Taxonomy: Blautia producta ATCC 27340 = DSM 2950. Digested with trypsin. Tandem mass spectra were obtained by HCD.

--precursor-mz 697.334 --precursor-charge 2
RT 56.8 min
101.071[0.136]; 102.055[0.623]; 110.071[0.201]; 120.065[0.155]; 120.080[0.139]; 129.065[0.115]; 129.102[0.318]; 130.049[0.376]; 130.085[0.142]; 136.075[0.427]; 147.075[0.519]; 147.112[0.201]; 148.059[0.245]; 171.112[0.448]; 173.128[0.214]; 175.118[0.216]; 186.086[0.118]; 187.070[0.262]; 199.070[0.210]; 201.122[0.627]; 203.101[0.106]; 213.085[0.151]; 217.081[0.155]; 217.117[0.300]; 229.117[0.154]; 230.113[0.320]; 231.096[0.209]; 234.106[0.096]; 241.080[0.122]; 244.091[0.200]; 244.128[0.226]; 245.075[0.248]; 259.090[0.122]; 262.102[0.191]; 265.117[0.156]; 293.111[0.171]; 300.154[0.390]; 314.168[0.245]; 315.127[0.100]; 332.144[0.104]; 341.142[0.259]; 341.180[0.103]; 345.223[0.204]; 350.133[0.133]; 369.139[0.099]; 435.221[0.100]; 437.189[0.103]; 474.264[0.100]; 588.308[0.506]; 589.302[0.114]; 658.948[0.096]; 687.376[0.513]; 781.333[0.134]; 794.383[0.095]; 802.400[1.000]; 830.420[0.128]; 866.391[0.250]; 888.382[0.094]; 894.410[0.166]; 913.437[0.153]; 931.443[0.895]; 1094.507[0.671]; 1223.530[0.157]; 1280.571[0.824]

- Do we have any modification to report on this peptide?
  No, there is none to report.

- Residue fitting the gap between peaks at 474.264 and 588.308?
  The observed gap, 114.044, agrees with the residue mass of asparagine (N), 114.043.

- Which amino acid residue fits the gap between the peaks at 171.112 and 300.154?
  Gap 129.042: glutamate (E), residue mass 129.043.

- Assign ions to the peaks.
  175.118 y1; 345.223 y3; 474.264 y4; 588.308 y5; 687.376 y6; 802.400 y7; 931.443 y8; 1094.507 y9; 1280.571 y11; 171.112 b2; 300.154 b3; 913.437 y8-H2O; 315.127 int. NEA; 350.133 int. GEY; 102.055 imm E; 136.075 imm Y

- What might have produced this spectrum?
  IGEYEDVNEAVR
Certainty: firm, 99%

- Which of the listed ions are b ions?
  b2 and b3.

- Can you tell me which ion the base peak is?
  You are looking at y7 at m/z 802.400, which corresponds to the last 7 residues (DVNEAVR), charge 1+.

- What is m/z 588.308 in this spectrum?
  The peak at m/z 588.308 is y5: the last 5 residues (NEAVR), charge 1+.